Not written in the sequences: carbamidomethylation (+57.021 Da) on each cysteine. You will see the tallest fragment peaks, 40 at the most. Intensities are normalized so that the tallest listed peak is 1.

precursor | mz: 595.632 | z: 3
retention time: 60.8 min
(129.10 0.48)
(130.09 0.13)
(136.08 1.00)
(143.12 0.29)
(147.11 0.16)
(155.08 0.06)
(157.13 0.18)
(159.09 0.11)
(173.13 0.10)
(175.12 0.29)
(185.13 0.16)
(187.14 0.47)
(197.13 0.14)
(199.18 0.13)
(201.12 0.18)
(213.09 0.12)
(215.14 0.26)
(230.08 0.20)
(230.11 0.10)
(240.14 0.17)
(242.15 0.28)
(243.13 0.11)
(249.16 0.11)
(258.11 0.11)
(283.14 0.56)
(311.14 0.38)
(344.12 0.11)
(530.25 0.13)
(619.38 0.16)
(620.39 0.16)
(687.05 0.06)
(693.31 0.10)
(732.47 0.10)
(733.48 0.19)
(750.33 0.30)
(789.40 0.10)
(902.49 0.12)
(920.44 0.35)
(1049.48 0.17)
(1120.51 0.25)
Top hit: FYIAGIAEGLGYMHSR
Certainty: high, 99%
PTMs: none
Share of listed intensity explained: 50%
Protein match: Protein kinase domain-containing protein (PTTT1_LOCUS46688, A0A8J9SVI8)
Neutral mass: 1783.874 Da
Order taken from the database: F1-Y2, I3-I6, G9-L10, M13-S15
Matched peaks: Y immonium 136.08, a2 283.14, b2 311.14, y8 920.44, y6 750.33, y1 175.12, int(IAG) 242.15, y10 1120.51, int(IA-CO) 157.13, y9 1049.48, int(IA) 185.13, y4 530.25, int(AEG) 258.11, y5 693.31

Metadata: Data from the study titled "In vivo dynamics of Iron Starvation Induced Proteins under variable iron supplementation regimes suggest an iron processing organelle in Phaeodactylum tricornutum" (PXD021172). Taxonomy: Phaeodactylum tricornutum. Conditions of this sample: material: cells. Cleaved with trypsin. Instrument = Q Exactive Plus.